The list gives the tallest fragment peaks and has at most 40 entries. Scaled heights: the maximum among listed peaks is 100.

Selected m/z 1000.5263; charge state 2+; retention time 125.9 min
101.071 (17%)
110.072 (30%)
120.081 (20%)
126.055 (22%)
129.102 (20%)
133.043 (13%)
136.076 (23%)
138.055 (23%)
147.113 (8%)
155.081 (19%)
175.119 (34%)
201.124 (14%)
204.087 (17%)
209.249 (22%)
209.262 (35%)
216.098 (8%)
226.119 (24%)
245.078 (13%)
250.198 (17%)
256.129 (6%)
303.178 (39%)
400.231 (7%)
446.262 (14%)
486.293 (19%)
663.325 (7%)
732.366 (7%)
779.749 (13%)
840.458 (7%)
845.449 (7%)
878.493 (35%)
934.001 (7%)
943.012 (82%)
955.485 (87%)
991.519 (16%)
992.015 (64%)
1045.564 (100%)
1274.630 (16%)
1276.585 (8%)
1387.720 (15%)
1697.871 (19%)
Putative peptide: DEIVRLNDSILQATEQR
ID confidence: secure, 99%
Alternative assignments: -
PTMs: none
Molecular formula: C83H142N26O31
Monoisotopic mass: 1999.0334 Da
Bonds covered: 10 of 16
From protein: Desmoplakin (DSP, P15924)
Taxon: Homo sapiens
Measured neutral mass: 1999.038 Da
Order taken from the database: I3-R5, S9-I10, Q12-E15
Identified fragments: 101.071 = Imm-Q | 175.119 = y1 | 201.124 = internal-SI | 245.078 = b2 | 303.178 = y2 | 732.366 = y6 | 840.458 = b7 | 845.449 = y7 | 878.493 = y15^2 | 934.001 = y16-H2O^2 | 943.012 = y16^2 | 955.485 = b8 | 991.519 = precursor-H2O^2 | 992.015 = precursor-NH3^2 | 1045.564 = y9 | 1274.630 = y11 | 1387.720 = y12 | 1697.871 = b15

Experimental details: The specimen is from Homo sapiens. Conditions of this sample: material: stimulated saliva; extract: LysC and trypsin digest; method: nano-LC C18 reversed phase, Q Exactive HF, top12 DDA HCD. The protease used was trypsin. Fragmentation | HCD.